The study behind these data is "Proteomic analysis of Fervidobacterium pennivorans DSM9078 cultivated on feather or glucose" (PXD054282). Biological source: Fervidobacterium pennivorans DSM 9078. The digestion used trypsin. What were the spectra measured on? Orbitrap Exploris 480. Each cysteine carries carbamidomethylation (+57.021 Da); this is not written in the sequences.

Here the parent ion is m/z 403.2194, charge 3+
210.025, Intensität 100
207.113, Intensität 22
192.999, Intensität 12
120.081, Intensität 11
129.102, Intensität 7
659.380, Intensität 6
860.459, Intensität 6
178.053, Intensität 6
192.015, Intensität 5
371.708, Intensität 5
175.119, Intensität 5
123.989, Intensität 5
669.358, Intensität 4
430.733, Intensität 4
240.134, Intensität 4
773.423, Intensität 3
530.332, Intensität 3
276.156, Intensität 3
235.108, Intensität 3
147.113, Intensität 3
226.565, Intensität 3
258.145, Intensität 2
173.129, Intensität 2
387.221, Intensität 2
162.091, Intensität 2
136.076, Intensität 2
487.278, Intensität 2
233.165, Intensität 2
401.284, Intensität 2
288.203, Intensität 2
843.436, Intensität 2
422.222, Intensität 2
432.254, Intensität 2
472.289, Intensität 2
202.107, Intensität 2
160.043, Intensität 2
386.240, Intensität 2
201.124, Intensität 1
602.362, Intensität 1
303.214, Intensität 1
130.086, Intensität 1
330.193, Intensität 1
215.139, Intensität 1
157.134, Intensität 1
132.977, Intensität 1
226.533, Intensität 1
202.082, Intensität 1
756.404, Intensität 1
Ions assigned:
| m/z | ion |
|---|---|
| 147.11 | y1 +K |
| 303.21 | y2 +R |
| 432.25 | y3 +E |
| 602.36 | y5 +GI |
| 659.38 | y6 +G |
| 330.19 | y6++ |
| 773.42 | y7 +N |
| 387.22 | y7++ |
| 860.46 | y8 +S |
| 430.73 | y8++ |
| 487.28 | y9++ +I |
| 235.11 | b2 +SF |
| 129.10 | y1-H2O |
| 130.09 | y1-NH3 |
| 756.40 | y7-NH3 |
| 843.44 | y8-NH3 |
| 422.22 | y8-NH3++ |
| 207.11 | a2 |
| 120.08 | Imm-F |
Candidate: SFISNGGIERK, probability 99%
PTMs: none
Chemical formula: C52H86N16O17
Calculated mass: 1206.6357 Da
Mass error: +0.6 ppm
Share of listed intensity explained: 31%
Residues whose order the peaks leave open: S1-F2, G7-I8